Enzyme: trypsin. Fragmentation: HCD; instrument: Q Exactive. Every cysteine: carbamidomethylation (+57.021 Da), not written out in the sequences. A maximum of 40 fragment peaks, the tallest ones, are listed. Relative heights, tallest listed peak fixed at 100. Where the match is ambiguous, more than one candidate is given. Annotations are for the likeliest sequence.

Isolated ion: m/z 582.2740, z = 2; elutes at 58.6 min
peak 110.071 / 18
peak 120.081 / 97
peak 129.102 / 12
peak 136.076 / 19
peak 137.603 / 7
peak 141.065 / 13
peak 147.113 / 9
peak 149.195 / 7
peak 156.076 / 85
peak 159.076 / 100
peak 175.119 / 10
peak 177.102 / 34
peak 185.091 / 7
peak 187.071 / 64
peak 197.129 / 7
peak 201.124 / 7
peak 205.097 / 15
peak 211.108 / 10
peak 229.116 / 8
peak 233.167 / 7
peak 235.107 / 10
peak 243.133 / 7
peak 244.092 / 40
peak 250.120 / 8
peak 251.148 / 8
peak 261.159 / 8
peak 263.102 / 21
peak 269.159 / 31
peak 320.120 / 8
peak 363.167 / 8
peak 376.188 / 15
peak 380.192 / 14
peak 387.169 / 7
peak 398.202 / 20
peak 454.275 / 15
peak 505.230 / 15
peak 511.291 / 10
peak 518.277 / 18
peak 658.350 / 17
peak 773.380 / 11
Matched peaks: y1 +H 156.076, y2 +L 269.159, y3 +E 398.202, y4 +I 511.291, y5 +F 658.350, y6 +D 773.380, b2 +DA 187.071, b3 +G 244.092, y2-H2O 251.148, y3-H2O 380.192, a2 159.076, internal GF-CO 177.102, internal GF 205.097, internal FD-CO 235.107, internal IE 243.133, internal FI 261.159, internal FD 263.102, internal DFI 376.188, internal DFIE 505.230, imm. H 110.071, imm. F 120.081
Peptide matches: {"DAGFDFIELH": "very high, 99%"}
Elemental formula: C54H74N12O17
Calculated monoisotopic mass: 1162.5295 Da
Explained intensity: 77%
Backbone bonds with an ion: 8 of 9
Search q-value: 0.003
Precursor neutral mass: 1162.533 Da
Residues the ladder does not order: D1-A2